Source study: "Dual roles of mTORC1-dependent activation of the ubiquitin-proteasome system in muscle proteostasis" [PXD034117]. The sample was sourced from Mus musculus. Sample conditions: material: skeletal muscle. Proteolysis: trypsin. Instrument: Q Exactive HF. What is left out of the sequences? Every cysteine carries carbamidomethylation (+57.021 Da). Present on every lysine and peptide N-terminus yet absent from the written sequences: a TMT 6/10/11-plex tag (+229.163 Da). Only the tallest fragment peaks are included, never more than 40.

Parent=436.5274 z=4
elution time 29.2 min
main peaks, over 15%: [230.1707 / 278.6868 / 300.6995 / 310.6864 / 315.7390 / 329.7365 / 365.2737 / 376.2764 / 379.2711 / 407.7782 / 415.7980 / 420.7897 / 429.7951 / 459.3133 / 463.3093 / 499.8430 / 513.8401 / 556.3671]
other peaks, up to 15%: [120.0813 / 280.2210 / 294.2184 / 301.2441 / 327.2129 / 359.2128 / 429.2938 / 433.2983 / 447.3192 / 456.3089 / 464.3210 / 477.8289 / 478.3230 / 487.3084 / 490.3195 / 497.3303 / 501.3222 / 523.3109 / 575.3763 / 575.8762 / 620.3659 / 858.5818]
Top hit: KAVTPAPPM(ox)K
How sure: firm, 99%
Modifications: oxidation on M9
Theoretical neutral mass: 1742.0733 Da
Explained intensity: 65%
Cleavages seen: 9 of 9
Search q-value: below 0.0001
Protein: NADH dehydrogenase [ubiquinone] 1 alpha subcomplex subunit 7 (Ndufa7, Q9Z1P6)
Order taken from the database: none
Matched peaks:
* 376.2764 = y1
* 523.3109 = y2
* 620.3659 = y3
* 310.6864 = y3 2+
* 359.2128 = y4 2+
* 294.2184 = b1 2+
* 329.7365 = b2 2+
* 379.2711 = b3 2+
* 858.5818 = b4
* 429.7951 = b4 2+
* 478.3230 = b5 2+
* 513.8401 = b6 2+
* 459.3133 = y2-CH4SO
* 556.3671 = y3-CH4SO
* 278.6868 = y3-CH4SO 2+
* 327.2129 = y4-CH4SO 2+
* 420.7897 = b4-H2O 2+
* 230.1707 = cleaved tag